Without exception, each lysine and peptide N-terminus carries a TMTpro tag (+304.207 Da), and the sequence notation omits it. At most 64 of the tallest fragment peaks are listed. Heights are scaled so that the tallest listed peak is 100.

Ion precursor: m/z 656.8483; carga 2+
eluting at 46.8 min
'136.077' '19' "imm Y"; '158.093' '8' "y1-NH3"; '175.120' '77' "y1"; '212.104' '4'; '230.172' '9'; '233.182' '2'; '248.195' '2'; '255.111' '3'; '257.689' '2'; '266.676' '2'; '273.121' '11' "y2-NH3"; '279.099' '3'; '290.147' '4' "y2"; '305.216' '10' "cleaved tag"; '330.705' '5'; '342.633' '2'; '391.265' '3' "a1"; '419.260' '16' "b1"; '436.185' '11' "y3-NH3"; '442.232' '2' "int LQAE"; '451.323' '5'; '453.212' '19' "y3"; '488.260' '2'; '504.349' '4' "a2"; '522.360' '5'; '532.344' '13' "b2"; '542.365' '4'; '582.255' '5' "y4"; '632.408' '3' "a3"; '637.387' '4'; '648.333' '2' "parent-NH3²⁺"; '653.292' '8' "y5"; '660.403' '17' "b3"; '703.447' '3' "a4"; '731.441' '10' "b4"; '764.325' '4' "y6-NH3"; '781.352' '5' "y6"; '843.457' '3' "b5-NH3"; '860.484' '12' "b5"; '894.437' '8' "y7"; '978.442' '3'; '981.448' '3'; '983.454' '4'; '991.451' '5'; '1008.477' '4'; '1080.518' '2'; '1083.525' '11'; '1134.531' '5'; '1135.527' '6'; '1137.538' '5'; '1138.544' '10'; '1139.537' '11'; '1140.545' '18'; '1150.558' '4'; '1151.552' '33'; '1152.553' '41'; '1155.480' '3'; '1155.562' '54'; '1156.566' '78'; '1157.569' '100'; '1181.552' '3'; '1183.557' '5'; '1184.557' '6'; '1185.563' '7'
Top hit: NLQAEYDR (confidence 99%)
PTMs: only the fixed ones; Monoisotopic mass: 1311.6744 Da; Mass error: +5.8 ppm; Explained intensity: 37%; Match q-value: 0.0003; Source protein: Dystrophin (Dmd, P11531); Species: Mus musculus; Observed mass: 1311.682 Da; Residues whose order the peaks leave open: none

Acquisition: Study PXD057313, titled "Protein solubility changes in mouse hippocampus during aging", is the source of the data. The biological source of the sample is Mus musculus. Conditions of this sample: run type: fraction series; material: hippocampus; fraction: 27. The digest was prepared with trypsin. The peptide ions were fragmented by HCD; the mass spectrometer was Orbitrap Exploris 480.